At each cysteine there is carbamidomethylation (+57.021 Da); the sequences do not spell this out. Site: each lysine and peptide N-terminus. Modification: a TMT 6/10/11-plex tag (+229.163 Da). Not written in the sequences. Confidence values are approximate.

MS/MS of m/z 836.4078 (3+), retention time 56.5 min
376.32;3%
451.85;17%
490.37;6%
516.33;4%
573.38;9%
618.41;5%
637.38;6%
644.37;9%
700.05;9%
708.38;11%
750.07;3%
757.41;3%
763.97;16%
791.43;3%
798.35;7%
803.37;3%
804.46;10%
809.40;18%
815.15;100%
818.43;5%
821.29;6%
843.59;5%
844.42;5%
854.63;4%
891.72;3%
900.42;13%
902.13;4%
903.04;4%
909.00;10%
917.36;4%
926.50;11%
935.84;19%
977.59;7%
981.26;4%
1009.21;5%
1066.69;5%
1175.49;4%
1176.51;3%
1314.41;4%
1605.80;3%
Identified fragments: 935.84 [b14(2+)], 451.85 [b6(2+)], 763.97 [b11(2+)], 900.42 [b13(2+)], 708.38 [y4], 804.46 [y5-NH3], 700.05 [b10(2+)], 490.37 [y2], 637.38 [y3], 821.29 [y5], 1066.69 [b16(2+)], 618.41 [b9(2+)], 981.26 [y6], 516.33 [b7(2+)], 1605.80 [y11], 376.32 [y1]
Rank 1: RGEQSDEGFYQCLAM(+15.99)NK (prob. 99%)
Mods: oxidation on M15; Molecular formula: C100[13C]8H169N27[15N]2O35S2; Precursor error: +1.2 ppm; Taxon: Homo sapiens; Measured neutral mass: 2506.202 Da; Residues whose order the peaks leave open: R1-D6, G8-F9

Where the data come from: The sample was obtained from Homo sapiens. Cleaved with trypsin. Instrument: Orbitrap Fusion, CID. Fragment m/z values are accurate only to about 0.5.